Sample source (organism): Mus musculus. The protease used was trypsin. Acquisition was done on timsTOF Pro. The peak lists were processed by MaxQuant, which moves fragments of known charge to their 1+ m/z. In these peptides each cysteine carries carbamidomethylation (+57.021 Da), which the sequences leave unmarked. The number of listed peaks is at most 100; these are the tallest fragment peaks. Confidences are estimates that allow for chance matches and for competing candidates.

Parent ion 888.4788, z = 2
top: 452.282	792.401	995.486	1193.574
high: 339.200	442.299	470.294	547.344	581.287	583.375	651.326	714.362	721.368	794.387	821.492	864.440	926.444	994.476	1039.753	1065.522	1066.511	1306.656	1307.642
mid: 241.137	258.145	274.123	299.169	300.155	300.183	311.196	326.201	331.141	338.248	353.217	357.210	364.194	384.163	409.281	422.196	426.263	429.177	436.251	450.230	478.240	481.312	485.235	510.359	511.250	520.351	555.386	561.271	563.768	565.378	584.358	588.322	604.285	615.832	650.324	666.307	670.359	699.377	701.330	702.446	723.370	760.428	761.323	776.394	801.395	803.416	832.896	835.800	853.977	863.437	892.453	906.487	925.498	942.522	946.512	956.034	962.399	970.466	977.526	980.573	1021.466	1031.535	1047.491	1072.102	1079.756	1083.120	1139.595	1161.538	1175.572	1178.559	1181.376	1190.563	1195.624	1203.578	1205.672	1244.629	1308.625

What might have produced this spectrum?
GLSVLLQAMAAAATTAMR (0.99)

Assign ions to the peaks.
1193.574 → y12
792.401 → y8
452.282 → b5-H2O
994.476 → y10
1065.522 → y11
583.375 → b6
339.200 → b4-H2O
442.299 → a5
721.368 → y7
470.294 → b5
1306.656 → y13
357.210 → b4
565.378 → b6-H2O
258.145 → b3
863.437 → y9
555.386 → a6
478.240 → y4
561.271 → y5-H2O
803.416 → y16++
331.141 → internal QAM
650.324 → y6
274.123 → internal AMA
1175.572 → y12-H2O
1047.491 → y11-H2O